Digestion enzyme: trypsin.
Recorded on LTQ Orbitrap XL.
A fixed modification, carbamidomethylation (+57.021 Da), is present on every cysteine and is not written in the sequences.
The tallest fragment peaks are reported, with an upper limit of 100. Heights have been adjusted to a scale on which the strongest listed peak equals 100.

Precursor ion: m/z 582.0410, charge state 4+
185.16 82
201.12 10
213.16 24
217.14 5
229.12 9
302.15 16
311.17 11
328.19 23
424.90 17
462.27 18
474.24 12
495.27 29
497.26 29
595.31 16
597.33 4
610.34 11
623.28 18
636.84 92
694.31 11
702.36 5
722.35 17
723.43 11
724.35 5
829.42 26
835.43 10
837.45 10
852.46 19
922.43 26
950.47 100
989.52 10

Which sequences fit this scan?
#1 YPNVYGIDMPSVHELIAHNR 99%

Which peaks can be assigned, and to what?
int ID-CO	201.12
int ID	229.12
int PNV	311.17
y11 3+	424.90
b4	474.24
y8 2+	495.27
y4	497.26
y5	610.34
y11 2+	636.84
b6	694.31
y12 2+	702.36
y6	723.43
y7-NH3	835.43
y7	852.46
b8	922.43
b17 2+	950.47
y8	989.52

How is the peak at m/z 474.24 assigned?
The ion at m/z 474.24 is b4, corresponding to the first 4 residues (YPNV), charge 1+.